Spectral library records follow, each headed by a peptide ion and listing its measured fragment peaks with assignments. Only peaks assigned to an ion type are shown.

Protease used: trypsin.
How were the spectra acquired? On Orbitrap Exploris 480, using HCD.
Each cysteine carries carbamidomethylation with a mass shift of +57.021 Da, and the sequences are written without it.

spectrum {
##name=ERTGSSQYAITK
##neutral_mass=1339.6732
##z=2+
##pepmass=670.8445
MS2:
(129.10;461) (y1-H2O)
(130.08;203) (y1-NH3)
(136.07;513) (imm. Y)
(147.11;445) (y1)
(185.12;65) (internal-AI)
(230.15;275) (y2-H2O)
(248.16;999) (y2)
(269.12;53) (b2-NH3)
(286.15;51) (b2)
(361.24;207) (y3)
(364.67;107) (b7-H2O^2)
(373.67;114) (b7^2)
(432.28;115) (y4)
(446.20;69) (b8-H2O^2)
(446.69;79) (b8-NH3^2)
(455.20;323) (b8^2)
(481.72;97) (b9-H2O^2)
(490.72;184) (b9^2)
(597.78;124) (b11^2)
(606.31;114) (y11^2)
(618.27;55) (b6)
(661.83;278) (prec-H2O^2)
(746.33;620) (b7)
(881.40;141) (a8)
(909.40;410) (b8)
(952.43;327) (a9)
(954.47;68) (y9)
(980.43;948) (b9)
(1055.52;50) (y10)
(1065.52;619) (a10)
(1093.52;598) (b10)
(1166.57;91) (a11)
(1194.56;154) (b11)
}
Estimated probability: 99%

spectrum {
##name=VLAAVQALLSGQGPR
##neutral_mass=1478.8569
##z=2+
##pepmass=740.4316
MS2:
(171.11;142) (internal-AV)
(175.12;177) (y1)
(185.16;486) (a2)
(213.16;645) (b2)
(228.13;169) (internal-VQ)
(242.15;278) (internal-AAV)
(256.16;195) (internal-LAA)
(284.19;718) (b3)
(299.17;194) (internal-AVQ)
(327.24;142) (a4)
(355.23;594) (b4)
(514.27;315) (y5)
(601.29;660) (y6)
(714.39;604) (y7)
(827.46;596) (y8)
(898.50;897) (y9)
(1008.55;133) (y10-H2O)
(1009.54;197) (y10-NH3)
(1026.56;999) (y10)
(1125.63;463) (y11)
(1196.66;252) (y12)
(1267.71;283) (y13)
}
Estimated probability: 90%